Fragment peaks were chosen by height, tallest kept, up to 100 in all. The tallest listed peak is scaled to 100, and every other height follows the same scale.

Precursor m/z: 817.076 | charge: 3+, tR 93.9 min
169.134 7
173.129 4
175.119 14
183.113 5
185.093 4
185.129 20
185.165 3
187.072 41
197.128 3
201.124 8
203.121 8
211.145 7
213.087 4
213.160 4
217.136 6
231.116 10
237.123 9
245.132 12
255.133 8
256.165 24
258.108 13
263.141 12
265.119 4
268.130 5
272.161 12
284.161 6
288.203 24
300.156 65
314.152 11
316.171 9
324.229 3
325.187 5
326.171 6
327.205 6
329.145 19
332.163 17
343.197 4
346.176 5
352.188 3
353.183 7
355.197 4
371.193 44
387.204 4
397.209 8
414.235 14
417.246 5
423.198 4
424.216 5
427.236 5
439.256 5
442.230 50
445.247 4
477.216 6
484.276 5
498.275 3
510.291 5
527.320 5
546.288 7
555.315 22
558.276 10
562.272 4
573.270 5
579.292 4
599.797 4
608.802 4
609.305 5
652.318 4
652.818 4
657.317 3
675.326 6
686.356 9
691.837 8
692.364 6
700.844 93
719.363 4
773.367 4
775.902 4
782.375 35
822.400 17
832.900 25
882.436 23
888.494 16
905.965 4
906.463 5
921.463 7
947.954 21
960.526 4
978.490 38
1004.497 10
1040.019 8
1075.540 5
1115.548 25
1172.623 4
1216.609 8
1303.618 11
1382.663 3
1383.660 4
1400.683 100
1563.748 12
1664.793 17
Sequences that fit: {"DALAALMVTYPSTHGVFEEEIR": "firm"}
Calculated mass: 2448.1995 Da
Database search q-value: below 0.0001
Protein match: Glycine dehydrogenase (decarboxylating) (gcvP, Q1D7X2)
Protein's organism: Myxococcus xanthus
Order not fixed by the main ion series: D1-A2
Peaks accounted for: {"y12": 1400.683, "y12(2+)": 700.844, "b3": 300.156, "b5": 442.230, "b4": 371.193, "b2": 187.072, "y8": 978.490, "y13(2+)": 782.375, "y9": 1115.548, "y14(2+)": 832.900, "y2": 288.203, "int(ALA)": 256.165, "y15(2+)": 882.436, "b6": 555.315, "y16(2+)": 947.954, "int(AL)": 185.129, "y14": 1664.793, "int(MVT)": 332.163, "y6": 822.400, "y1": 175.119, "a5": 414.235, "y13": 1563.748, "int(LM)": 245.132, "a3": 272.161, "int(MVT-H2O)": 314.152, "y11": 1303.618, "y9(2+)": 558.276, "y17(2+)": 1004.497, "int(MV)": 231.116, "int(ALM)": 316.171, "int(TY-CO)": 237.123, "b7": 686.356, "int(MV-CO)": 203.121, "y18(2+)": 1040.019, "y12-H2O(2+)": 691.837, "int(VT)": 201.124, "y7": 921.463, "y4": 546.288, "b4-H2O": 353.183, "int(LM-CO)": 217.136, "y5": 675.326, "int(ALAA)": 327.205, "y3": 417.246, "y10(2+) isotope": 609.305, "b5-H2O": 424.216, "int(VT-H2O)": 183.113, "a6": 527.320, "y19(2+)": 1075.540, "y10-H2O(2+)": 599.797, "int(LMVT)": 445.247, "y11(2+) isotope": 652.818, "int(VT-CO)": 173.129, "y11(2+)": 652.318, "a4": 343.197, "int(TY)": 265.119, "int(PSTHGV)": 579.292, "int(PS)": 185.093, "int(AALM)": 387.204, "y12-NH3": 1383.660, "y13-H2O(2+)": 773.367, "y10(2+)": 608.802, "int(PSTH)": 423.198, "y12-H2O": 1382.663, "y5-H2O": 657.317}

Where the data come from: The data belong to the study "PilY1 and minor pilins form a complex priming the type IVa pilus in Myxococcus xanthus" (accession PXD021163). Origin (species): Myxococcus xanthus DK 1622. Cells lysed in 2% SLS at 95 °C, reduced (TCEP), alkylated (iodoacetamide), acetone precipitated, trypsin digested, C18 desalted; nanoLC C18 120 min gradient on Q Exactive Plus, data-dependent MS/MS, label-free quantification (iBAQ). Recorded for this sample: strain: DK1622 derivative. Enzymatic digestion was performed using trypsin.